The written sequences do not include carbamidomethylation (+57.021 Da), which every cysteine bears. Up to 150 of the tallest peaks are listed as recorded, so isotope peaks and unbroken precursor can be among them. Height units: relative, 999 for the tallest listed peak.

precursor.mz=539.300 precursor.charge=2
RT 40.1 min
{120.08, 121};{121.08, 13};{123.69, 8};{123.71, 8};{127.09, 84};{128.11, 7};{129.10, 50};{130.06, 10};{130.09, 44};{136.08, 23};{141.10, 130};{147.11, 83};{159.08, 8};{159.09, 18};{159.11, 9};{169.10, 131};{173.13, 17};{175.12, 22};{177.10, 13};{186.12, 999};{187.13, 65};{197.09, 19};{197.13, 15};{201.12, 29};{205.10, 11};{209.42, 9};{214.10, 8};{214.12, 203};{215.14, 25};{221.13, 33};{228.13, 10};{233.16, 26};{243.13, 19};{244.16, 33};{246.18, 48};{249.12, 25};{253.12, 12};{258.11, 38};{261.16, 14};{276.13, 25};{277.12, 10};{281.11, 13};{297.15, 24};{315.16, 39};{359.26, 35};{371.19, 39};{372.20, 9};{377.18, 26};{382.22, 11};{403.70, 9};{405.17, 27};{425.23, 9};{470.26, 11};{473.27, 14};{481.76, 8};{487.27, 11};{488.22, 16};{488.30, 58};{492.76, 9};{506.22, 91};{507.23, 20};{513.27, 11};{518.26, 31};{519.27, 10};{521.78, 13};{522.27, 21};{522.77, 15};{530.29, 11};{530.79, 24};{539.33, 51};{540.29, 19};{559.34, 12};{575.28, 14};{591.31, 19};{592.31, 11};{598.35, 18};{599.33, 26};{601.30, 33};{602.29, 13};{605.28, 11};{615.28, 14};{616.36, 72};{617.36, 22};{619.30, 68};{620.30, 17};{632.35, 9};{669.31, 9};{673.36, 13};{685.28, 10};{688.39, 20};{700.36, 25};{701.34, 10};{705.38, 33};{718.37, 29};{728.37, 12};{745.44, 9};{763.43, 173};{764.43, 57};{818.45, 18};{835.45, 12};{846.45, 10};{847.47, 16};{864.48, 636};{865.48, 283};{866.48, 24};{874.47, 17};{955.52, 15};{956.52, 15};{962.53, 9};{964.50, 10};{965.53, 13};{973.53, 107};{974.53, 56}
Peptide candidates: {"NVTFQELVK": "99%"}
Calculated mass: 1076.5866 Da
Intensity explained: 70%
Bond coverage: 7 of 8
Protein's organism: Caenorhabditis elegans
Neutral mass: 1076.585 Da
Residues the ladder does not order: N1-V2
Explained peaks:
a2+	186.12
y7+	864.48
y7+ 13C	865.48
b2+	214.12
y6+	763.43
F immonium	120.08
internal-TFQE	506.22
y1+	147.11
y5+	616.36
a2+ 13C	187.13
y4+	488.30
y6+ 13C	764.43
y1-H2O+	129.10
y2+	246.18
y1-NH3+	130.09
internal-QEL	371.19
b3+	315.16
internal-QE	258.11
y3+	359.26
internal-TF-CO	221.13
internal-FQEL	518.26
internal-VT	201.12
internal-FQE	405.17
internal-TFQ	377.18
y5-NH3+	599.33
internal-FQ	276.13
internal-EL-CO	215.14
internal-TF	249.12
b3-H2O+	297.15
y7+ 13C2	866.48
internal-TFQE 13C	507.23
internal-EL	243.13
b2-NH3+	197.09
y5-H2O+	598.35
internal-VT-CO	173.13
y8-H2O++	473.27
F immonium 13C	121.08
y6++	382.22
precursor-H2O++	530.29
internal-FQEL 13C	519.27
internal-QEL 13C	372.20

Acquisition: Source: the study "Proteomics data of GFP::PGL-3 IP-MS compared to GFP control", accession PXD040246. The specimen is from Caenorhabditis elegans. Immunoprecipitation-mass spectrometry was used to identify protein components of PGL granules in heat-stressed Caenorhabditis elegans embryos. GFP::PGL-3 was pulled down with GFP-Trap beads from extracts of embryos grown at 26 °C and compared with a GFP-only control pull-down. The peptides come from proteins digested with trypsin. Instrument: Orbitrap Exploris 480, HCD.